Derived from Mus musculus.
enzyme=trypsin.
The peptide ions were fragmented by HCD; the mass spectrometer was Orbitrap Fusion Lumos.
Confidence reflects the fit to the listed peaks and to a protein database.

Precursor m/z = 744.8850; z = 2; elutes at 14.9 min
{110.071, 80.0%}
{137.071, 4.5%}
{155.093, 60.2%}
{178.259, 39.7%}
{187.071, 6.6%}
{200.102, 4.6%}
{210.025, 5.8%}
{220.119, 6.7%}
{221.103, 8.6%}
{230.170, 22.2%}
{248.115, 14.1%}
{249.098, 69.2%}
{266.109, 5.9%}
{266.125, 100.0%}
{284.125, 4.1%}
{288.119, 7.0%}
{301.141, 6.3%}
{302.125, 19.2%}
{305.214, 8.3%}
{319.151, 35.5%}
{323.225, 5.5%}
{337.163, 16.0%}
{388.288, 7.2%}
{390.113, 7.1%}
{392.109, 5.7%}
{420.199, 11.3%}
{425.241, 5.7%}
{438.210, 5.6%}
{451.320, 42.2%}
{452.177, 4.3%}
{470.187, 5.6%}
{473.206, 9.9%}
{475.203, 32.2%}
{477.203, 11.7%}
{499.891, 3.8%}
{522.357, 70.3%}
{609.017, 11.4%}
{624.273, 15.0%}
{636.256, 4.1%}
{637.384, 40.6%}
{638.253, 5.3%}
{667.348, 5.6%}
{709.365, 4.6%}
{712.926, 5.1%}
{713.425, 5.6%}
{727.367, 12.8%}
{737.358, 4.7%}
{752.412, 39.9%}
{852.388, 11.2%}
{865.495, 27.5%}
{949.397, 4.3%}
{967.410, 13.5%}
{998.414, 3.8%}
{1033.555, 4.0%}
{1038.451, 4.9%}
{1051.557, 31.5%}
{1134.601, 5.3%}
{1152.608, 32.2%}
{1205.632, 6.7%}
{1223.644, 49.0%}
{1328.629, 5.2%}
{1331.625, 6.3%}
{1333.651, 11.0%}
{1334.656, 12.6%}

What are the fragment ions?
{"y1 +K[TMTpro]": 451.32, "y2 +A": 522.36, "y3 +D": 637.38, "y4 +D": 752.41, "y5 +L": 865.50, "y7 +GE": 1051.56, "y8 +T": 1152.61, "y9 +A": 1223.64, "b2 +HQ": 266.13, "b3 +A": 337.16, "b4 +T": 438.21, "b6 +GE": 624.27, "b7 +L": 737.36, "b8 +D": 852.39, "b9 +D": 967.41, "b10 +A": 1038.45, "y7-H2O": 1033.56, "y8-H2O": 1134.60, "y9-H2O": 1205.63, "y10-H2O++": 667.35, "b2-NH3": 249.10, "b3-H2O": 319.15, "b4-H2O": 420.20, "b9-H2O": 949.40, "b9-H2O++": 475.20, "a7": 709.37, "internal GE": 187.07, "internal QA": 200.10, "internal TGE": 288.12, "immonium H": 110.07, "cleaved tag": 305.21}

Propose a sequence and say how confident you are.
HQATGELDDAK[TMTpro] (secure)

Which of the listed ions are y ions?
y1, y2, y3, y4, y5, y7, y8 and y9.

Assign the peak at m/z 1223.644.
Peak at m/z 1223.644, assigned y9: the last 9 residues (ATGELDDAK), charge 1+.